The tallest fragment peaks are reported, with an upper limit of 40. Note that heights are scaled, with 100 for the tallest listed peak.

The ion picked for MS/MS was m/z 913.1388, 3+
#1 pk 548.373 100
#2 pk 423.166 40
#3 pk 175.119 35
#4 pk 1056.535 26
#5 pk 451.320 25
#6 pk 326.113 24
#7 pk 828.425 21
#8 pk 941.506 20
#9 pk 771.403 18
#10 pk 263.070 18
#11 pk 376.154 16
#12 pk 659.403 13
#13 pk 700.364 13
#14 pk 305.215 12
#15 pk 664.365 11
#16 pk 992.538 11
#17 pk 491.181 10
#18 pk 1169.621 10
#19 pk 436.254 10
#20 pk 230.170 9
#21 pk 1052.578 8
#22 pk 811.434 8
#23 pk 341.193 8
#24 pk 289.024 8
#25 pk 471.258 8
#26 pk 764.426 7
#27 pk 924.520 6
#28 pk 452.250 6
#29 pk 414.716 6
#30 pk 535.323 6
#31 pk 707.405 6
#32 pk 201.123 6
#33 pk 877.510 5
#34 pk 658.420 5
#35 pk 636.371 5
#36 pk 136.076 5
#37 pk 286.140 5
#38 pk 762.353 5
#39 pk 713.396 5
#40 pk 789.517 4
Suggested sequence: (+304.21)-M(+15.99)FTAGIDLMDM(+15.99)ASDILQPK(+304.21)
Est. probability: 55%
Alternatives: (+304.21)-M(+15.99)FTAGIDLM(+15.99)DMASDILQPK(+304.21) (45%)
These differ only in where the modification sits.
Organism: Homo sapiens
Observed mass: 2736.395 Da
Assignments, taking the likeliest candidate: 548.373: y2+ | 1056.535: b7+ | 451.320: y1+ | 828.425: b5+ | 941.506: b6+ | 771.403: b4+ | 263.070: DM(+15.99) internal | 659.403: y3-NH3+ | 700.364: b3+ | 305.215: whole tag | 992.538: b7-CH4SO+ | 1169.621: b8+ | 764.426: b5-CH4SO+ | 452.250: b1+ | 535.323: b2-CH4SO+ | 707.405: b4-CH4SO+ | 877.510: b6-CH4SO+ | 658.420: y3-H2O+ | 636.371: b3-CH4SO+ | 286.140: GID internal | 789.517: y4+

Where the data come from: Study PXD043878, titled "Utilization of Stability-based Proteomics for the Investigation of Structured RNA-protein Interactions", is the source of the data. The sample analysed here came from Homo sapiens. The proteins were cleaved with trypsin. Precursors were fragmented using HCD; instrument: Orbitrap Exploris 480.